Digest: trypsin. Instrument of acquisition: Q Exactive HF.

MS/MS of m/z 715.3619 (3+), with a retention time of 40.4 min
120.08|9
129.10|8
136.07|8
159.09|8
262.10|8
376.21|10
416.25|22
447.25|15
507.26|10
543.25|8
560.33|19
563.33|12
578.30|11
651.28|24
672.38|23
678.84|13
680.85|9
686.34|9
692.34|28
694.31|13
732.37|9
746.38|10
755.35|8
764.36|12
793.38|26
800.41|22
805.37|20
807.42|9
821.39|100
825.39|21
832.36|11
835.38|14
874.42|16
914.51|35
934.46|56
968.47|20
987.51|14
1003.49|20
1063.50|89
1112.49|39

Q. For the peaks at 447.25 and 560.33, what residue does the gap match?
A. Observed difference: 113.08. Matching residue: leucine or isoleucine (L/I). Residue mass: 113.08.

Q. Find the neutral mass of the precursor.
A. Take the m/z, subtract 1.00728, multiply what remains by 3, and you get 2143.064 Da.

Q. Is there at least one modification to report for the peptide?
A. Yes, this peptide carries oxidation on M12.

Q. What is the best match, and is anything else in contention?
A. VAAQHANELELM(ox)NFLAAASK
Match probability: 0.99
Close rivals: none found

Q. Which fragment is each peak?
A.
- b8, 821.39
- b10, 1063.50
- b9, 934.46
- b7, 692.34
- y9, 968.47
- y6, 560.33
- y5, 447.25
- b6, 578.30
- y4, 376.21
- b5, 507.26
- imm F, 120.08
- y1-H2O, 129.10

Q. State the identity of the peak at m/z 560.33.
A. That peak, m/z 560.33, is y6: the last 6 residues (LAAASK), charge 1+.

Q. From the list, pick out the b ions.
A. b5, b6, b7, b8, b9 and b10.

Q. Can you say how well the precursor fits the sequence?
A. Compared with the calculated m/z (715.3650), the error amounts to -4.3 ppm.

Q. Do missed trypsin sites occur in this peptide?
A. Missed cleavages: none.